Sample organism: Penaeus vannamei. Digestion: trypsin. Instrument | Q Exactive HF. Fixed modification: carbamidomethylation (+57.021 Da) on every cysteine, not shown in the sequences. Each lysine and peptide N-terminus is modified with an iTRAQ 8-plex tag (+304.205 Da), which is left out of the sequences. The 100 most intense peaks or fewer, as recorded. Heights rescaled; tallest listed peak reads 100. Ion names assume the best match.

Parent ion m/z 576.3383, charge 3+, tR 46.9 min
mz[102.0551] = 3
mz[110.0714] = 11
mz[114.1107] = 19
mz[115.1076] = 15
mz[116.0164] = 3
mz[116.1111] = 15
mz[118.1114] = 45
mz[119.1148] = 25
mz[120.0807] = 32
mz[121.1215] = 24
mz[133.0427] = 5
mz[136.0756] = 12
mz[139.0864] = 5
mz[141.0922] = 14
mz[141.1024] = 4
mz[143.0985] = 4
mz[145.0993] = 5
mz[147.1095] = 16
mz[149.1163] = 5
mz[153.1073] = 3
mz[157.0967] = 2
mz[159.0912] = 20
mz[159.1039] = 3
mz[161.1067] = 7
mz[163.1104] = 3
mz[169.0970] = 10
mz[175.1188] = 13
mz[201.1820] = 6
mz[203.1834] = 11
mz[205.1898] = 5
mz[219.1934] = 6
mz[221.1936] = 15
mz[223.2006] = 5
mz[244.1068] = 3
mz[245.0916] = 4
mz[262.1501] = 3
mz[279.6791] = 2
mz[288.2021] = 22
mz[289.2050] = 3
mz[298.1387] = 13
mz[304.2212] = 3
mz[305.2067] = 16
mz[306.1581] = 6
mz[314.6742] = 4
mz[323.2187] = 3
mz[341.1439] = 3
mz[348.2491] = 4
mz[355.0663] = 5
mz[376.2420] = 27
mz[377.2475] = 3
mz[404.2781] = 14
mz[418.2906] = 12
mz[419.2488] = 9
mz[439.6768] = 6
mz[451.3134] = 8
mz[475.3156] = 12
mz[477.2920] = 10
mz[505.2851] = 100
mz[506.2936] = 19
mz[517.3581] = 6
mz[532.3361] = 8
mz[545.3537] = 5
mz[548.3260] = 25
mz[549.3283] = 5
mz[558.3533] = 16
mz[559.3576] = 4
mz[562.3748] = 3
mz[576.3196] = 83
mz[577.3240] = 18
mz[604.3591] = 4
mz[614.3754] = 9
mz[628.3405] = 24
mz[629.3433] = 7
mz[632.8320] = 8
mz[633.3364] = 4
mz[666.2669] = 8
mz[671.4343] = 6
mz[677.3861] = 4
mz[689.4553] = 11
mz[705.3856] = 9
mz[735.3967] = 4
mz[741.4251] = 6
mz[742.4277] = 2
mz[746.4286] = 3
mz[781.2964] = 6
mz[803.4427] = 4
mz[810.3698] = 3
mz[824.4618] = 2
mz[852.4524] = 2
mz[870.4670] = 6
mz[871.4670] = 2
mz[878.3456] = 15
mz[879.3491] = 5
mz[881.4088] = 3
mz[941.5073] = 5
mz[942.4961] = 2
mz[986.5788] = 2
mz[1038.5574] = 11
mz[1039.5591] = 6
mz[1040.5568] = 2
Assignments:
y1: 175.1188
y2: 288.2021
y5: 628.3405
y5^2: 314.6742
y6: 741.4251
y7: 870.4670
y8: 941.5073
y9: 1038.5574
b1: 404.2781
b2: 475.3156
b4: 689.4553
b7: 986.5788
y5-NH3^2: 306.1581
y7-H2O: 852.4524
b3-H2O: 558.3533
b4-H2O: 671.4343
PAE internal: 298.1387
PQD internal: 341.1439
immonium E: 102.0551
reporter ion: 114.1107
reporter ion: 115.1076
reporter ion: 116.1111
reporter ion: 118.1114
reporter ion: 119.1148
reporter ion: 121.1215
y2 13C: 289.2050
b3-H2O 13C: 559.3576
y5 13C: 629.3433
y6 13C: 742.4277
y7 13C: 871.4670
y9 13C: 1039.5591
y9 13C2: 1040.5568
Top hit: VATLPAELPQDLR
Reliability: very high, 99%
Next best: none found
Molecular formula: C70[13C]7H131N20[15N]O23
Bond coverage: 9 of 12
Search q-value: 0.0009
Residues whose order the peaks leave open: T3-L4, P9-D11